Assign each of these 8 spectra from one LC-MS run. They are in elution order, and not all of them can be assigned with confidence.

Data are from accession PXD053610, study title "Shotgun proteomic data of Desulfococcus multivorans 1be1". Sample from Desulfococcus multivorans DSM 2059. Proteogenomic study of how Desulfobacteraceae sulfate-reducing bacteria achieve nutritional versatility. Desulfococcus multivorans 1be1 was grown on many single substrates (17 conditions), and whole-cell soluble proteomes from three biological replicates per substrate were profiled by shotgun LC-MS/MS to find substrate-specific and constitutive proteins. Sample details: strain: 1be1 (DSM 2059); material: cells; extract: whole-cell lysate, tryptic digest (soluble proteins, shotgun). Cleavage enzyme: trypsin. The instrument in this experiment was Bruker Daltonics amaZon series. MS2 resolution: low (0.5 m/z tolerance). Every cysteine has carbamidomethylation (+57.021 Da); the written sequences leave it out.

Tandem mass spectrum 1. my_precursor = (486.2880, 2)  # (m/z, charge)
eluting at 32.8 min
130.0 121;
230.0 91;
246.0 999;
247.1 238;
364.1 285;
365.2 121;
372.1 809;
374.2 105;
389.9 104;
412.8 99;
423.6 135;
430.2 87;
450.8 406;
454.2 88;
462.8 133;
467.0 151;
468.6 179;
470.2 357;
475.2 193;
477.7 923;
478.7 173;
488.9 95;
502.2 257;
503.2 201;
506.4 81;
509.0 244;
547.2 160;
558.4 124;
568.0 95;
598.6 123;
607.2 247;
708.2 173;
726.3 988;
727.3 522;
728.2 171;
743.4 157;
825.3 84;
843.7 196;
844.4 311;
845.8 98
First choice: no reliable match

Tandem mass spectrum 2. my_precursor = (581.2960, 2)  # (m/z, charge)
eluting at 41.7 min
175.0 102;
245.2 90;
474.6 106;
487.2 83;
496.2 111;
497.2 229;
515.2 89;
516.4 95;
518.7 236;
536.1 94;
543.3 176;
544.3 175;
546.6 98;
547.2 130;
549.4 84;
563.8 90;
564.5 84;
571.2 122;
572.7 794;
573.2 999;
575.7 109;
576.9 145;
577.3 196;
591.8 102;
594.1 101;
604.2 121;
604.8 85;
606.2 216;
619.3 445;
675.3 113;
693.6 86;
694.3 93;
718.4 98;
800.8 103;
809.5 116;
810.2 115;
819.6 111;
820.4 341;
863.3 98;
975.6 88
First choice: no peptide assigned

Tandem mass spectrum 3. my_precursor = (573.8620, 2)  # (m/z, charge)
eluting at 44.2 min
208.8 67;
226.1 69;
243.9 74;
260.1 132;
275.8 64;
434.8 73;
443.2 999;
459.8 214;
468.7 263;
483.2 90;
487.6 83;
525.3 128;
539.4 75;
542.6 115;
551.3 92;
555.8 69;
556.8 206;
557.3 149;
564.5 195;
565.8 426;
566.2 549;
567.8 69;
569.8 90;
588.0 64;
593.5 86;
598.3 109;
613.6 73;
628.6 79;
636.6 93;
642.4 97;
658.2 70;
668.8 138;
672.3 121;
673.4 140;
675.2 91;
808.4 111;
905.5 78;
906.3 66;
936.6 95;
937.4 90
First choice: no peptide assigned

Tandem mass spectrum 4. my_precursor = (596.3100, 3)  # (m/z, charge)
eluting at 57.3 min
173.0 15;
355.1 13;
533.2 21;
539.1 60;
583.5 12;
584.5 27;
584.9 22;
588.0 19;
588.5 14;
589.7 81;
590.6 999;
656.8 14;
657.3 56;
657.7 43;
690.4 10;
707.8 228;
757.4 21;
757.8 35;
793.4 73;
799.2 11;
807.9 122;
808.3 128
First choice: TATVTFPEDHANDKLK (very likely, 90%)
Calculated monoisotopic mass: 1785.8897 Da | Error: +10.3 ppm | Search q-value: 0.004 | Residues whose order the peaks leave open: T1-A2, F6-K16
Peak labels:
657.3: y11^2
707.8: y12^2
757.8: y13^2
807.9: y14^2
539.1: y14^3
590.6: prec-18^3

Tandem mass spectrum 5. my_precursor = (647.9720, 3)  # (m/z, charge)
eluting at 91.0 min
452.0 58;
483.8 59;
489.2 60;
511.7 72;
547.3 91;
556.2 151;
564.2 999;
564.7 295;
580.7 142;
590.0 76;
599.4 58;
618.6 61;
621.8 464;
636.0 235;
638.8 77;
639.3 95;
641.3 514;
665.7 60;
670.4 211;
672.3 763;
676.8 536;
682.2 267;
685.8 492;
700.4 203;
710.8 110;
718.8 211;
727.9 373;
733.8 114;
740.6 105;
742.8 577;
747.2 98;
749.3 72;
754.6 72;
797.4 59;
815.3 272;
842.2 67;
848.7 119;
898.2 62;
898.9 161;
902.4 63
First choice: EKEVITDPQACYDFVK (very likely, 95%)
Calculated monoisotopic mass: 1940.9190 Da | Error: -12.8 ppm | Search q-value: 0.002 | Residues whose order the peaks leave open: E1-I5, P8-Q9, C11-K16
Peak labels:
902.4: y7
564.2: y9^2
621.8: y10^2
672.3: y11^2
599.4: b5
700.4: b6
815.3: b7
556.2: b10^2
797.4: b7-18
547.3: b10-18^2

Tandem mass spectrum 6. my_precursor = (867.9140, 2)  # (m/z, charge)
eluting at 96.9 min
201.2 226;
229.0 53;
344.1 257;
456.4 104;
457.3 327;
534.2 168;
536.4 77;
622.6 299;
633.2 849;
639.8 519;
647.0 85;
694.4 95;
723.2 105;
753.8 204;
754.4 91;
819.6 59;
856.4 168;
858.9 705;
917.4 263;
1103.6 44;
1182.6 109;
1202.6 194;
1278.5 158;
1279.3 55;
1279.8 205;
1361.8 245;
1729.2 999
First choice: DLDIPCTTADVGTSGGR (very likely, 90%)
Calculated monoisotopic mass: 1733.7890 Da | Error: +14.1 ppm | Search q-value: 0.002 | Residues whose order the peaks leave open: D1-L2, P5-D10, G12-R17
Peak labels:
534.2: y6
633.2: y7
1278.5: y13
639.8: y13^2
753.8: y15^2
229.0: b2
344.1: b3
457.3: b4
536.4: b5-18
201.2: a2
858.9: prec-18^2
1279.3: y13 iso1

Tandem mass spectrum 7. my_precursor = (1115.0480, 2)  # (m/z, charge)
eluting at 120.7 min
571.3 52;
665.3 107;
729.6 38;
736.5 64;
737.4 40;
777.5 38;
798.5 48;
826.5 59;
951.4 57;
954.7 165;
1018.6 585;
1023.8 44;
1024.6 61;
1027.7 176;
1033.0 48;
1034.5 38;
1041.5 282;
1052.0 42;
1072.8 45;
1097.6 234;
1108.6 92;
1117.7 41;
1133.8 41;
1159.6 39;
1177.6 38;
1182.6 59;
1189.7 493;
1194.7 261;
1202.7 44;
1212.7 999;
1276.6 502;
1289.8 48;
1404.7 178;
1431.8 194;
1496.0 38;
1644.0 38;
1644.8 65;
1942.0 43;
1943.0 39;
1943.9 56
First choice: NIPFNPDAAYVHITSNNTIK (likely, 80%)
Peak labels:
777.5: y7
1027.7: y9
1289.8: y11
1431.8: y13
1644.0: y15
798.5: b7
1202.7: b11
571.3: y5-18
1108.6: y10-18
665.3: b6-18
1942.0: a18

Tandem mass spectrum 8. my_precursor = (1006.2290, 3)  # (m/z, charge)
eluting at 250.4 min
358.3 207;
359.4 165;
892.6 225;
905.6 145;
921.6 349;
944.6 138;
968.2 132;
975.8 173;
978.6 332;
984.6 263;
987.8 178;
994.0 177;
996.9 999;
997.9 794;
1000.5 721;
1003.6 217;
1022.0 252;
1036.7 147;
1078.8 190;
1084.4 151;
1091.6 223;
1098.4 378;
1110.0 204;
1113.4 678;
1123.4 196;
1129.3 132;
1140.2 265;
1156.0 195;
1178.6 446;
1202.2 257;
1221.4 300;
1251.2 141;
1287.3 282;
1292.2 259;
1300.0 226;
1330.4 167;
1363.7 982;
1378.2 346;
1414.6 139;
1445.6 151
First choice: unknown